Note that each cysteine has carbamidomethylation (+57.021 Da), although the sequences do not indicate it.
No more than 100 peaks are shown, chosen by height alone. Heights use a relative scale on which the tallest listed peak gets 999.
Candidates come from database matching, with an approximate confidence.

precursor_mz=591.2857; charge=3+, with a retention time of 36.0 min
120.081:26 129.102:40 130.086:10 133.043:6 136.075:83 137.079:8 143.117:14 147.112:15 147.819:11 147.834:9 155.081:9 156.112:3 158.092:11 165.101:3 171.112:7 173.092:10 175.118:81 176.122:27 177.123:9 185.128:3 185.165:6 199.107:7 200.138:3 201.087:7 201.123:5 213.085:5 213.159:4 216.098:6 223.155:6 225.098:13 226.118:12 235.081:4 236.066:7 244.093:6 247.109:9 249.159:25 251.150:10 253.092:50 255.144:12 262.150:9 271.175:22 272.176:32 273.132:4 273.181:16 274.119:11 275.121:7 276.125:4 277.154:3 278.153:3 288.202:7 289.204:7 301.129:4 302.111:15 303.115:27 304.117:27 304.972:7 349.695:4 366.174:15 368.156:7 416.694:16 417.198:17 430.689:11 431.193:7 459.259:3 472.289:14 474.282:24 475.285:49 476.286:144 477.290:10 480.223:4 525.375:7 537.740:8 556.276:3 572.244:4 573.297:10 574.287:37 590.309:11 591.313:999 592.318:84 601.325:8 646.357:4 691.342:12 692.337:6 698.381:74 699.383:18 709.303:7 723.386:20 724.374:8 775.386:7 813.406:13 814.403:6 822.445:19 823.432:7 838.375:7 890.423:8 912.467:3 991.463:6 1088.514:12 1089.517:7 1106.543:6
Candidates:
- DHLHYGHVDPESIPR 0.99
Mods: none; Molecular formula: C78H114N24O24; Calculated mass: 1770.8438 Da; Precursor error: -4.8 ppm; Explained intensity: 21%; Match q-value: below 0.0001; Protein match: RPA-related protein RADX (Radx, Q8C779); Position in protein: 692-706; Neutral mass: 1770.835 Da; Order not fixed by the main ion series: D1-H2, H4-Y5, G6-H7, S12-I13
Identified fragments: y1 (175.118); y2 (272.176); y4 (472.289); y5 (601.325); y6 (698.381); y6++ (349.695); y7 (813.406); y8 (912.467); y10 (1106.543); b2 (253.092); b3 (366.174); b7++ (430.689); b8++ (480.223); b9++ (537.740); y1-NH3 (158.092); y2-NH3 (255.144); b2-H2O (235.081); a2 (225.098); Y immonium (136.075); Y immonium 13C (137.079); y1 13C (176.122); y1 13C2 (177.123); b7++ 13C (431.193); y6 13C (699.383); y7 13C (814.403)

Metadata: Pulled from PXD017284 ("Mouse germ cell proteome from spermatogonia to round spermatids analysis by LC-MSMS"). The biological material was derived from Mus musculus. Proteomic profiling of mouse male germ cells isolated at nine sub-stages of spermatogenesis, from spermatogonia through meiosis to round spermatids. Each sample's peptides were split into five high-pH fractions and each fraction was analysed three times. Experimental condition: material: male germ cells; fraction: fraction 1. Digestion enzyme: trypsin. Data were collected with HCD fragmentation on Q Exactive HF.